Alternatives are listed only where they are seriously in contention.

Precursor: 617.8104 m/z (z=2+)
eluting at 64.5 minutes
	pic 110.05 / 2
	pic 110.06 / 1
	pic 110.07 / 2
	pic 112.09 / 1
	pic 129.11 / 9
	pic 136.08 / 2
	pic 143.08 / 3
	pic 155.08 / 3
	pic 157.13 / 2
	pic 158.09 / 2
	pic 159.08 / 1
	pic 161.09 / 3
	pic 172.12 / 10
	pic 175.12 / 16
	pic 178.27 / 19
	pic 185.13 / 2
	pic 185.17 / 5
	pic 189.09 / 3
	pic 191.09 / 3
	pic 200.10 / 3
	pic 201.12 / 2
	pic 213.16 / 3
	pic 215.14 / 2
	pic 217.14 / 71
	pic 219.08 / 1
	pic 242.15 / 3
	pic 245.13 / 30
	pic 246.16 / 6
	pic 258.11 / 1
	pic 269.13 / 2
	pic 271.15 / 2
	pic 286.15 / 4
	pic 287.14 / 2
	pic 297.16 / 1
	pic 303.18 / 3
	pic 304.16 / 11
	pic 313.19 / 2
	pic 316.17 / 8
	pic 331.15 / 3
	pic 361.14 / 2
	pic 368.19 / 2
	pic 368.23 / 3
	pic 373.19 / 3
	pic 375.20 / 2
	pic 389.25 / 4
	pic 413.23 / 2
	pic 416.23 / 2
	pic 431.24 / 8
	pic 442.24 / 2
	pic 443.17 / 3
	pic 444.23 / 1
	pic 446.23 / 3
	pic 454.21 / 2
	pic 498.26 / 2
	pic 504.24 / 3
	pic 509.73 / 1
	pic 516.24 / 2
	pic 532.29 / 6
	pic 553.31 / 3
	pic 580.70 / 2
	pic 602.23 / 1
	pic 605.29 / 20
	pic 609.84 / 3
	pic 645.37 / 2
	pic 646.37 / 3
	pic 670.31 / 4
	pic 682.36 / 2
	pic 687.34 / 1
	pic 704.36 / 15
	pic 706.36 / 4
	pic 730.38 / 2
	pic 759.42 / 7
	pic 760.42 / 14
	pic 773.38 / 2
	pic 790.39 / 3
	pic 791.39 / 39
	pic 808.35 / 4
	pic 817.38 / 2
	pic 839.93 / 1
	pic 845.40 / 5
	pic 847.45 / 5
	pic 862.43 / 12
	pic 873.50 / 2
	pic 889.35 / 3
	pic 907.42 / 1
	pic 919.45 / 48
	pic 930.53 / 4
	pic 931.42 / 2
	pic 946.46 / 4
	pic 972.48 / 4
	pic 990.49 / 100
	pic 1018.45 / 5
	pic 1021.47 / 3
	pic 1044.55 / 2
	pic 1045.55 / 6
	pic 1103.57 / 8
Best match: MLAGASVTEEAR, 99%
PTMs: none
Matched intensity: 64%
Bonds covered: 11 of 11
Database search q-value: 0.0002
Assigned peaks:
  112.09 Imm-R-NH3
  157.13 int(LA-CO)
  158.09 y1-NH3
  159.08 int(AS)
  175.12 y1
  185.13 int(LA)
  200.10 int(AGA)
  201.12 int(VT)
  217.14 a2
  242.15 int(LAG)
  245.13 b2
  246.16 y2
  287.14 int(AGAS)
  313.19 int(LAGA)
  316.17 b3
  373.19 b4
  375.20 y3
  416.23 a5
  444.23 b5
  504.24 y4
  605.29 y5
  704.36 y6
  773.38 y7-H2O
  791.39 y7
  845.40 y8-NH3
  862.43 y8
  919.45 y9
  972.48 y10-H2O
  990.49 y10
  1103.57 y11

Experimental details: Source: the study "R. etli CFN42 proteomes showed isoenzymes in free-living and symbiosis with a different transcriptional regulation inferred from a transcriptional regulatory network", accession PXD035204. The origin of the sample is Rhizobium etli CFN 42. Sample details: strain: CFN42; material: bacteroids from root nodules; setting: symbiosis with Phaseolus vulgaris; time: 18 days post-inoculation. Digestion of the proteins employed trypsin. Run on LTQ, fragmented with HCD.